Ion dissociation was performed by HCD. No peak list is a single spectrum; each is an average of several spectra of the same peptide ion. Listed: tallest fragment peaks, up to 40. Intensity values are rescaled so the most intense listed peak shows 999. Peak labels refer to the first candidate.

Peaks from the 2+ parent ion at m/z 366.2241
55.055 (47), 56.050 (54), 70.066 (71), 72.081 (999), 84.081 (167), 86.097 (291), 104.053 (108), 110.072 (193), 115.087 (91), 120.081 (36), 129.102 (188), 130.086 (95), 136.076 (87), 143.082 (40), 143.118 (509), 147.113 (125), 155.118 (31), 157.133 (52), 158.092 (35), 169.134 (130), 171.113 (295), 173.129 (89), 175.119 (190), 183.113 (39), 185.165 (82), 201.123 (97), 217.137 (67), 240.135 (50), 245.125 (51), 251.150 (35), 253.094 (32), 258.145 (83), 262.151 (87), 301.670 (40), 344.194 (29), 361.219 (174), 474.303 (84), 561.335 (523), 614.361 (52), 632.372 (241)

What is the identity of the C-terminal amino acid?
Arginine, i.e. R.

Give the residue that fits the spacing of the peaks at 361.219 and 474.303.
The match is leucine or isoleucine (L/I): gap 113.084, residue mass 113.084.

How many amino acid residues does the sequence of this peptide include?
The peptide has 7 residues.

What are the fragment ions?
y1 175.119
y2 262.151
y3 361.219
y4 474.303
y5 561.335
y6 632.372
b2 171.113
b3 258.145
y1-NH3 158.092
y2-NH3 245.125
y3-NH3 344.194
y6-H2O 614.361
b3-H2O 240.135
a2 143.118
internal-SL-CO 173.129
internal-SL-H2O 183.113
internal-SL 201.123
imm(V) 72.081
imm(L/I) 86.097

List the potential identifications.
VASLVSR
Estimated probability: 99%